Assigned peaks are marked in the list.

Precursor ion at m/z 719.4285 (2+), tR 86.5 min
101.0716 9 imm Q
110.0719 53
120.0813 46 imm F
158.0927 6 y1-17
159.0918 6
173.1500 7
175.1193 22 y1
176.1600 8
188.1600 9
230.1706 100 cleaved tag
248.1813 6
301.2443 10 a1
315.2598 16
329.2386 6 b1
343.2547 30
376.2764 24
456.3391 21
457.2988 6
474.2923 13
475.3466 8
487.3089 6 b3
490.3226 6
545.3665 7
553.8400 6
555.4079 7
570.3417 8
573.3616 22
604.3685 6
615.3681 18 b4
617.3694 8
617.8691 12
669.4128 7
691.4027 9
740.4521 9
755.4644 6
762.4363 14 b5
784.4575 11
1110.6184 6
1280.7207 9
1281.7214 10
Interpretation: (tmt)-VSAQFLQLFR
Estimated probability: 99%
Modifications: a TMT 6/10/11-plex tag on the N-terminus
Monoisotopic mass: 1436.8343 Da
Share of listed intensity explained: 40%
Bonds covered: 5 of 9
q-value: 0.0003
Protein match: Methionine--tRNA ligase, mitochondrial (Mars2, Q499X9)
Protein positions: 110-119

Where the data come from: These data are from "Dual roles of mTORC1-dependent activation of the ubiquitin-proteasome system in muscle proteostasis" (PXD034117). Sample: Mus musculus. Experimental condition: material: skeletal muscle. Digest: trypsin. Instrument used: Q Exactive HF.